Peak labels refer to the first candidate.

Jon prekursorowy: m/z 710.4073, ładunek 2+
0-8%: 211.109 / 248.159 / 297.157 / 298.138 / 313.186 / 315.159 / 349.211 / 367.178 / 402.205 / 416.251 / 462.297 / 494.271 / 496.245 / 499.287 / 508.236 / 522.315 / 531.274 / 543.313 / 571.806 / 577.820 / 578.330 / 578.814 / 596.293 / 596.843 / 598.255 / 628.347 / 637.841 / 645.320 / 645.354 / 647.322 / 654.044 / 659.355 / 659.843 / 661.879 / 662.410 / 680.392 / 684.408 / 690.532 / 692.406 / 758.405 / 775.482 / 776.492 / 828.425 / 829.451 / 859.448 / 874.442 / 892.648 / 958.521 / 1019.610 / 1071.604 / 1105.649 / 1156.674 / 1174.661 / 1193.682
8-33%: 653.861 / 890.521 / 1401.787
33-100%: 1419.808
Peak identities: y2 +TK (248.159), y3 +T (349.211), y4 +L (462.297), y6 +TV (662.410), y8 +DL (890.521), y10 +SK (1105.649), y11 2+ +S (596.843), y12 2+ +N (653.861), b6 (645.320), b7 +L (758.405), b8 +T (859.448), b9 +V (958.521), b10 +L (1071.604), y11-H2O (1174.661), y12-NH3 2+ (645.354), b2-NH3 (211.109), b3-H2O (297.157), b3-NH3 (298.138), b11-H2O 2+ (577.820), b12-H2O 2+ (628.347), precursor (1419.808)
Plausible peptides:
#1 INSSKDLTVLTTK | 0.99
Elemental formula: C61H110N16O22
Calculated mass: 1418.7981 Da
Error: +1.4 ppm
Measured neutral mass: 1418.800 Da
Termini: one end was not made by the enzyme
Residues whose order the peaks leave open: S4-K5, T12-K13

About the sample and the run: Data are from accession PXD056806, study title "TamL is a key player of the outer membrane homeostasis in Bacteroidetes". The sample is from Flavobacterium johnsoniae. Sample conditions: medium: CYE medium. Proteins were cut into peptides with trypsin. The peptides were measured on timsTOF Pro.